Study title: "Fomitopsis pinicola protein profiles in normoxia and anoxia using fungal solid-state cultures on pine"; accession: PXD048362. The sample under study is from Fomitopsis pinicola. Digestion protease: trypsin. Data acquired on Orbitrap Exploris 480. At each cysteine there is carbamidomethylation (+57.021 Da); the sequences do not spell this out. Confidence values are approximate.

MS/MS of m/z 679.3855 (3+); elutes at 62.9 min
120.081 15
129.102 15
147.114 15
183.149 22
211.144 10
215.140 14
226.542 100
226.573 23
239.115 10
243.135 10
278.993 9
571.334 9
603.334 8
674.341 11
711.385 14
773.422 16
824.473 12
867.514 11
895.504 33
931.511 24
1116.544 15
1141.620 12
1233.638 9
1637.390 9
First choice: VVRPDGSLAPLGETGELVVK
Match confidence: fairly high
Modified residues: none; Error: +1.6 ppm; Matched intensity: 31%; Backbone bonds with an ion: 5 of 19; Observed mass: 2035.135 Da; Order not shown by the fragments: V1-S7, P10-L11, G12-V19
What each peak is: 895.504 = b9 | 931.511 = y9 | 129.102 = y1-H2O | 147.114 = y1 | 711.385 = b7 | 824.473 = b8 | 867.514 = a9 | 571.334 = y11(2+)